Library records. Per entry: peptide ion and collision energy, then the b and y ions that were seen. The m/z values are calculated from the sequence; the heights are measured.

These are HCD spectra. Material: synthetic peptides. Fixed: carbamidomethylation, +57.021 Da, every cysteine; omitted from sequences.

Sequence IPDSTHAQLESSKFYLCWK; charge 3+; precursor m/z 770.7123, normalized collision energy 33
771.383	100% b14^2
916.439	23% y6
493.223	16% y3
769.370	16% y5
1099.023	15% y18^2
1050.496	13% y17^2
333.192	13% y2
898.943	11% y14^2
606.307	11% y4
830.414	11% y13^2
992.983	10% y16^2
850.405	9% b8
147.113	9% y1
1218.598	7% y9
425.706	7% b8^2
609.802	7% y9^2
949.467	6% y15^2
1347.640	5% y10
1044.534	4% y7
852.915	4% b15^2
1092.532	4% b10
211.144	4% b2
1131.566	4% y8
722.347	4% b7
963.489	3% b9
1460.724	3% y11
522.770	3% y7^2
697.849	2% b13^2
1659.820	1% y13
651.310	1% b6
566.286	1% y8^2
794.895	1% y12^2
326.171	1% b3
730.866	1% y11^2
514.251	1% b5
674.324	1% y10^2

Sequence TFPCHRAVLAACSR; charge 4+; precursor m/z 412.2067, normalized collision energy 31
422.182	100% y3
493.219	66% y4
262.151	44% y2
650.822	43% y11^2
564.256	37% y5
175.119	36% y1
485.240	25% b8^2
570.806	24% y10^2
249.123	23% b2
541.782	20% b9^2
466.568	20% y12^3
677.340	13% y6
435.706	8% b7^2
577.300	6% b10^2
247.113	6% y4^2
502.277	5% y9^2
211.594	5% y3^2

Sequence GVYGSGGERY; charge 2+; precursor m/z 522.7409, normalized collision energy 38
725.321	100% y7
888.385	49% y8
668.300	34% y6
581.268	21% y5
707.299	13% b8
157.097	9% b2
524.246	7% y4
338.182	7% y2
467.225	2% y3
320.160	2% b3
377.182	1% b4
182.081	1% y1
334.654	1% y6^2

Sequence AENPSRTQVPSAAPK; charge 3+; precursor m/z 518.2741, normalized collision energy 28
619.846	100% y12^2
676.868	81% y13^2
570.325	29% y6
201.087	25% b2
244.166	18% y2
571.320	14% y11^2
285.666	11% y6^2
315.130	6% b3
741.389	5% y14^2
884.422	4% b8
442.715	3% b8^2
983.490	3% b9
492.249	2% b9^2
315.203	2% y3
797.452	2% y8
473.272	2% y5
335.200	1% y7^2
527.804	1% y10^2
147.113	1% y1
898.499	1% y9
386.240	1% y4
1238.612	1% b12
756.363	1% b7
584.291	1% b11^2

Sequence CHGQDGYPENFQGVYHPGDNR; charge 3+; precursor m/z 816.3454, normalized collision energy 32
558.263	100% y5
289.162	64% y2
818.289	63% b7
1014.475	49% y9
298.097	36% b2
858.385	34% y7
695.322	28% y6
461.210	15% y4
1142.534	15% y10
175.119	15% y1
1158.427	11% b10
815.374	10% y14^2
653.251	10% b11^2

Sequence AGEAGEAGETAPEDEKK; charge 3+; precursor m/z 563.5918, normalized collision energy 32
745.373	100% y6
716.334	55% y14^2
258.108	53% b3
680.815	49% y13^2
129.066	39% b2
373.190	36% y6^2
587.783	31% y11^2
917.457	27% y8
552.264	21% y10^2
809.366	21% y16^2
1103.521	20% y10
816.410	19% y7
329.146	18% b4
780.855	18% y15^2
147.113	16% y1
652.304	13% y12^2
648.320	10% y5
1174.559	9% y11
275.208	7% y2
408.709	7% y7^2
586.247	6% b7
404.250	5% y3

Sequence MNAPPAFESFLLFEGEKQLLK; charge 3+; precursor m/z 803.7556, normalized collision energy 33
246.091	100% b2
1047.069	74% y18^2
1091.609	39% y9
317.128	34% b3
815.499	29% y7
998.543	27% y17^2
1204.694	25% y10
944.541	23% y8
147.113	18% y1
546.308	15% y9^2
629.434	12% y5
260.197	10% y2
1317.778	10% y11
1551.878	10% y13
373.281	8% y3
501.340	8% y4
950.017	7% y16^2
914.498	7% y15^2
1464.846	6% y12
1680.921	6% y14
602.850	5% y10^2
408.253	4% y7^2
840.964	4% y14^2
659.392	3% y11^2
1082.588	3% y19^2
758.477	3% y6

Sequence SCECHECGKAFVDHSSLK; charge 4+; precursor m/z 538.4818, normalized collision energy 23
635.286	100% y16^3
592.271	29% y15^3
248.070	20% b2
688.629	18% y17^3
790.800	10% b13^2
286.164	8% y5^2
668.938	7% b17^3
147.113	7% y1
573.222	6% b14^3
434.261	6% y4
450.227	6% y12^3
686.347	4% y6
631.243	4% b16^3
527.536	4% b13^3
502.264	4% y9^2
377.113	4% b3
602.233	4% b15^3
493.242	3% y13^3
571.320	2% y5
466.745	2% y8^2
674.838	2% y12^2
594.822	2% y11^2
347.229	2% y3
739.359	2% y13^2
610.218	2% b10^2
402.126	2% b6^2
574.700	1% b9^2

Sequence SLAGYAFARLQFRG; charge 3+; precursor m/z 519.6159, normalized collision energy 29
678.862	100% y12^2
643.344	31% y11^2
201.123	13% b2
533.301	8% y9^2
614.833	6% y10^2
497.783	3% y8^2
272.160	2% b3
735.404	1% y13^2
620.352	1% y5
424.248	1% y7^2
329.182	1% b4
379.209	1% y3

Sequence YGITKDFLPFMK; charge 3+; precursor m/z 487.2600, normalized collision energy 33
522.274	100% y4
278.153	38% y2
147.113	33% y1
897.454	27% y7
648.855	26% y11^2
825.414	23% b7
261.641	21% y4^2
425.222	19% y3
563.802	19% y9^2
221.092	14% b2
635.359	12% y5
513.278	11% y8^2
782.427	11% y6
1025.549	9% y8
678.346	7% b6
938.498	5% b8
563.319	5% b5
1126.597	4% y9
449.231	4% y7^2
620.344	4% y10^2

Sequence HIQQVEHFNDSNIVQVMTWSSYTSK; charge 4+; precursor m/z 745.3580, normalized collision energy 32
725.329	100% b12^2
781.871	59% b13^2
959.447	22% y8
672.320	19% y6
858.399	18% y7
895.434	17% b15^2
1090.487	15% y9
831.405	14% b14^2
251.150	12% b2
659.311	10% y11^2
585.288	10% y5
624.791	8% b10^2
1189.556	7% y10
335.193	7% y3
668.307	7% b11^2
234.145	7% y2
1317.614	6% y11
567.278	6% b9^2
498.256	6% y4
944.969	6% b16^2
1300.608	4% y22^2
1019.506	4% b8
147.113	4% y1

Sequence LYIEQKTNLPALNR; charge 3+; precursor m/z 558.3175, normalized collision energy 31
570.336	100% y5
698.899	49% y12^2
277.155	40% b2
285.672	28% y5^2
898.510	19% y8
642.357	14% y11^2
780.431	13% y13^2
473.283	12% y4
797.463	10% y7
577.836	9% y10^2
513.806	9% y9^2
402.246	7% y3
683.420	7% y6
990.525	6% b8
1026.605	5% y9
175.119	4% y1
289.162	4% y2
390.239	3% b3
552.308	2% b9^2
1103.609	2% b9
1154.664	2% y10
495.766	2% b8^2
647.340	2% b5
519.281	2% b4
876.483	1% b7
342.214	1% y6^2
1283.707	1% y11
775.435	1% b6
438.745	1% b7^2
388.221	1% b6^2

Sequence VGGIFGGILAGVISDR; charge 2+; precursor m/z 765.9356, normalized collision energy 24
1204.668	100% y12
1057.600	67% y11
830.473	55% y8
646.352	45% y6
717.389	44% y7
327.203	26% b4
1000.579	23% y10
602.838	22% y12^2
175.119	22% y1
474.271	21% b5
490.262	20% y4
701.398	19% b8
885.519	17% b10
377.178	17% y3
1041.609	15% b12
1317.753	14% y13
814.482	12% b9
943.557	11% y9
659.380	10% y13^2
589.330	10% y5
214.119	10% b3
588.314	9% b7
531.293	6% b6
716.401	6% y15^2
157.097	4% b2